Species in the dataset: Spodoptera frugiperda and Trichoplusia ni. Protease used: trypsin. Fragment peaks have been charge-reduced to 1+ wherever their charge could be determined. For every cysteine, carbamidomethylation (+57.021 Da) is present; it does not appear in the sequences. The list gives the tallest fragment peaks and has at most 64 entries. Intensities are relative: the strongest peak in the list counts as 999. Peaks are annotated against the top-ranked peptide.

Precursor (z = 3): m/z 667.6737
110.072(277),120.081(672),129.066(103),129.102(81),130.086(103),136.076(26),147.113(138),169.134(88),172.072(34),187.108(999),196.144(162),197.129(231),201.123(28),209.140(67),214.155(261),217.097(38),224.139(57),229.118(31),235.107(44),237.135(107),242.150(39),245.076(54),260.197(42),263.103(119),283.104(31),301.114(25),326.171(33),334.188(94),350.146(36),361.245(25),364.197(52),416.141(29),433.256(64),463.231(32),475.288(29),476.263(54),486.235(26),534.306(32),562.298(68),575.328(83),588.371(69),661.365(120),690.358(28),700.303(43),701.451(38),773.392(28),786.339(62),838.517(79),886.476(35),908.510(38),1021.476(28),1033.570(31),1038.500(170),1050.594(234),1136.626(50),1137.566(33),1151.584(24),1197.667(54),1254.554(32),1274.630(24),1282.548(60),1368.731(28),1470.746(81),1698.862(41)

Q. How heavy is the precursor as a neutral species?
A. 1999.999 Da; that is (m/z − 1.00728) times 3.

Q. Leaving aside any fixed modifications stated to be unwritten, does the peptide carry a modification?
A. None to report.

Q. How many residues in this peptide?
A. Peptide length = 17 residues.

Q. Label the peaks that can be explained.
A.
147.113,y(1)
260.197,y(2)
361.245,y(3)
475.288,y(4)
588.371,y(5)
701.451,y(6)
838.517,y(7)
1050.594,y(9)
1197.667,y(10)
1368.731,y(12)
242.150,b(2)
129.102,y(1)-H2O
130.086,y(1)-NH3
1033.570,y(9)-NH3
224.139,b(2)-H2O
486.235,b(4)-H2O
786.339,b(7)-H2O
1282.548,b(11)-H2O
214.155,a(2)
283.104,internal EGN-H2O
301.114,internal EGN
350.146,internal PDH
416.141,internal DEGN
463.231,internal PDHI
690.358,internal PDHILN
110.072,imm H
120.081,imm F

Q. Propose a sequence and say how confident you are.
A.
- QIFDEGNFPDHILNTIK, 0.99

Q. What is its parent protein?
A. RNA helicase (LOC118273842, A0A9R0ENI8, Spodoptera frugiperda), residues 231 to 247.

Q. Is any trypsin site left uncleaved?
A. No missed cleavages.

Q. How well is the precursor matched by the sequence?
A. Theoretical m/z = 667.6741, thus error = -0.5 ppm.